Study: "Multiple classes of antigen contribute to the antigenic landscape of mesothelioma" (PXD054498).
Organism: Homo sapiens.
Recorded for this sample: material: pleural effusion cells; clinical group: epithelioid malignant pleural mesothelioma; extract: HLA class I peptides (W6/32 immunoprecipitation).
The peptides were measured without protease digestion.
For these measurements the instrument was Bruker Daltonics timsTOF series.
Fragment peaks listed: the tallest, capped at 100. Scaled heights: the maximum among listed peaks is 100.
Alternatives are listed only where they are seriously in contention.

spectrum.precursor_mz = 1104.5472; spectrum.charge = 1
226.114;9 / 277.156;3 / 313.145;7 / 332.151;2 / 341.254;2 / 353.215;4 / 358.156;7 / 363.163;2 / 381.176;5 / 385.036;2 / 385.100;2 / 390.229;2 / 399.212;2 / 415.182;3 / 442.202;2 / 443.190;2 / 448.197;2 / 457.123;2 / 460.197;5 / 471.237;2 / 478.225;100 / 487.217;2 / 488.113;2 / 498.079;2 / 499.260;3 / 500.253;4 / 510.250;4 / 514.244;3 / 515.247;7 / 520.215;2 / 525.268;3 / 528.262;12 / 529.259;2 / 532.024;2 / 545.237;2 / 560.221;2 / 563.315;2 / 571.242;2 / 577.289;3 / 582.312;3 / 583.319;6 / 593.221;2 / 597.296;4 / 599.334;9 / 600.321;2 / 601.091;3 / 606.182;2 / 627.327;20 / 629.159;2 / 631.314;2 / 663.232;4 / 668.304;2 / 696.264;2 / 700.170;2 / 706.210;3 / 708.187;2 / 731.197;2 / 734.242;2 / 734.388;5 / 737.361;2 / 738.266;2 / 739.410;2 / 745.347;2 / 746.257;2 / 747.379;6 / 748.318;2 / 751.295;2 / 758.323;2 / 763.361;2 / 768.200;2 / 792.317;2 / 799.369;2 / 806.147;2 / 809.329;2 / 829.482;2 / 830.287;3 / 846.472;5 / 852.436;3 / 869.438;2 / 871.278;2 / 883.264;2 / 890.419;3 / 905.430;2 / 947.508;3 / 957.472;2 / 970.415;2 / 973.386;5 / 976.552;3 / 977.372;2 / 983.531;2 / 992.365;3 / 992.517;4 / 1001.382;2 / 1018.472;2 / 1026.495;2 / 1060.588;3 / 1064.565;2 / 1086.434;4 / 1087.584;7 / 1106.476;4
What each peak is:
- 381.18: y3 +QSF
- 478.23: y4 +P
- 577.29: y5 +V
- 747.38: y7 +IG
- 846.47: y8 +V
- 358.16: b3 +EEV
- 471.24: b4 +I
- 528.26: b5 +G
- 627.33: b6 +V
- 852.44: b8 +PQ
- 363.16: y3-H2O
- 957.47: y9-H2O
- 510.25: b5-H2O
- 599.33: a6
- 226.11: internal PQ
- 313.15: internal PQS
- 529.26: b5 M+1
Best match: EEVIGVPQSF
Assignment confidence: near certain
PTMs: none
Chemical formula: C50H77N11O17
Calculated mass: 1103.5499 Da
Protein match: BAG family molecular chaperone regulator 1 (BAG1, Q99933)
Location: 178-187